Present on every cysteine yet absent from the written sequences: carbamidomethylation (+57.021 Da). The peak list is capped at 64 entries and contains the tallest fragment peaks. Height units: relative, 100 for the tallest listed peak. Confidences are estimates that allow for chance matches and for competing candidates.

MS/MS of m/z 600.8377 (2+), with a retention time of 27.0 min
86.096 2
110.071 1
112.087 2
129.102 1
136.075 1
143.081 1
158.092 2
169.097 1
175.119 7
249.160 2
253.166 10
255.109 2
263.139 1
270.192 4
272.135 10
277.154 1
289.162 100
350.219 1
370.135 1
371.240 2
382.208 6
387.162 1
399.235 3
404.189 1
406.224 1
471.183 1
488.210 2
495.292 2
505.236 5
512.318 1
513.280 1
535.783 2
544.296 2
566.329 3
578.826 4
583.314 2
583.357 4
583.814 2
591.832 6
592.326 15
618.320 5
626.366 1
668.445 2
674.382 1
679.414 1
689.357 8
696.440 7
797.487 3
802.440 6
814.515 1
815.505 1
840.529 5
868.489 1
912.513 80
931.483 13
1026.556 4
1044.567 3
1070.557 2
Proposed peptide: LRELAITDNR 0.99
Modifications: none
Elemental formula: C50H89N17O17
Monoisotopic mass: 1199.6622 Da
Precursor error: -1.2 ppm
Share of listed intensity explained: 89%
Backbone bonds with an ion: 9 of 9
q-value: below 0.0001
Peak annotations: 86.10 [immonium L/I] | 112.09 [immonium R-NH3] | 158.09 [y1-NH3] | 175.12 [y1] | 253.17 [b2-NH3] | 270.19 [b2] | 272.14 [y2-NH3] | 289.16 [y2] | 371.24 [a3] | 382.21 [b3-NH3] | 387.16 [y3-NH3] | 399.24 [b3] | 404.19 [y3] | 488.21 [y4-NH3] | 495.29 [b4-NH3] | 505.24 [y4] | 512.32 [b4] | 535.78 [y9-NH3++] | 544.30 [y9++] | 566.33 [b5-NH3] | 583.36 [b5] | 591.83 [prec-H2O++] | 592.33 [prec-NH3++] | 618.32 [y5] | 668.45 [a6] | 679.41 [b6-NH3] | 689.36 [y6] | 696.44 [b6] | 797.49 [b7] | 802.44 [y7] | 912.51 [b8] | 931.48 [y8] | 1026.56 [b9] | 1070.56 [y9-NH3]

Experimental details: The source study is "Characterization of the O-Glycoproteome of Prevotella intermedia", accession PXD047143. organism=Prevotella intermedia ATCC 25611 = DSM 20706. Conditions of this sample: strain: ATCC 25611. Protease for the digest: trypsin. Instrument for these spectra: Orbitrap Fusion Lumos.